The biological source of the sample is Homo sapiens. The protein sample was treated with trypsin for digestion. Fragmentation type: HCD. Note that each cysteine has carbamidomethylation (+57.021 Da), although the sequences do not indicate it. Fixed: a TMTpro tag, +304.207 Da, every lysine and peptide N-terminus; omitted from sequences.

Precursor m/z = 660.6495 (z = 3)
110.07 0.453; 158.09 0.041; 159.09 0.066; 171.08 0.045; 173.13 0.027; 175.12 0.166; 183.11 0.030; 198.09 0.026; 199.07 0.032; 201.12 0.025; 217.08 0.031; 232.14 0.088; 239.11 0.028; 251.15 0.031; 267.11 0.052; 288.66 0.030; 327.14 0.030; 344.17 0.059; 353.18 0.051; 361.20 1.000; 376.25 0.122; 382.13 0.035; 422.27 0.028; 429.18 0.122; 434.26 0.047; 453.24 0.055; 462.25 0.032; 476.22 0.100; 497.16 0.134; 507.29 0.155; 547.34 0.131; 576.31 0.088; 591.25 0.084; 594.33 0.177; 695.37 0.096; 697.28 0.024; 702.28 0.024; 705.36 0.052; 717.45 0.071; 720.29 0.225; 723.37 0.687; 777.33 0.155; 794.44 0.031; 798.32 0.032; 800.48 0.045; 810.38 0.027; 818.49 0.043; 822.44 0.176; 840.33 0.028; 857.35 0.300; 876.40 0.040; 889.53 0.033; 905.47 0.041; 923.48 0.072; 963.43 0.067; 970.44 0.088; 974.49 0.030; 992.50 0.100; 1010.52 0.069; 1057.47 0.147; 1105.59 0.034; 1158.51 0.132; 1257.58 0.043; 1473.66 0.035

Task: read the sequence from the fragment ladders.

Precursor: m/z 660.6495; charge: 3+; neutral mass: 1978.927 Da.

We read the y series from the C-terminus, starting from water plus a proton (19.018):
y1 175.12: +156.10 = R
y2 361.20: +186.08 = W
y3 476.22: +115.02 = D
y4 591.25: +115.03 = D
y5 720.29: +129.04 = E
y6 857.35: +137.06 = H
y7 970.44: +113.09 = L/I
y8 1057.47: +87.03 = S
y9 1158.51: +101.04 = T
y10 1257.58: +99.07 = V
y12 1473.66: +216.08 = a gap, perhaps D + T, or E + S
From the last y ion to the intact peptide (MH+): 506.27 = a gap, perhaps A + M, or D + S, after taking off the terminal +304.21

b ladder, starting at 1.007 for a proton, read from the N-terminus:
b1 376.25: +375.24 = A with the terminal +304.21
b2 507.29: +131.04 = M
b3 594.33: +87.04 = S
b4 723.37: +129.04 = E
b5 822.44: +99.07 = V
b6 923.48: +101.04 = T
b7 1010.52: +87.04 = S

It matches AMSEVTSLHEDDWR, which is 1978.938 Da by calculation. Note that the steps do not separate L from I.

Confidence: very likely, 90%
Fragment matches: 175.12 y1 +R, 361.20 y2 +W, 476.22 y3 +D, 591.25 y4 +D, 720.29 y5 +E, 857.35 y6 +H, 429.18 y6++, 970.44 y7 +L, 1057.47 y8 +S, 1158.51 y9 +T, 1257.58 y10 +V, 1473.66 y12 +SE, 376.25 b1 +A, 507.29 b2 +M, 594.33 b3 +S, 723.37 b4 +E, 822.44 b5 +V, 923.48 b6 +T, 1010.52 b7 +S, 810.38 b12++, 158.09 y1-NH3, 344.17 y2-NH3, 702.28 y5-H2O, 840.33 y6-NH3, 576.31 b3-H2O, 705.36 b4-H2O, 905.47 b6-H2O, 992.50 b7-H2O, 1105.59 b8-H2O, 695.37 a4, 794.44 a5, 173.13 internal-VT-CO, 183.11 internal-VT-H2O, 199.07 internal-SE-H2O, 201.12 internal-VT, 217.08 internal-SE, 239.11 internal-HE-CO, 251.15 internal-LH, 267.11 internal-HE, 382.13 internal-HED, 497.16 internal-HEDD, 110.07 imm(H), 159.09 imm(W)
Another precursor seems to contribute: EILGTAQSVGCNVDGR, 3+, precursor 660.68. Ions: 232.14 y2, 547.34 b2, 717.45 b4, 777.33 y7, 818.49 b5, 876.40 y8, 889.53 b6, 963.43 y9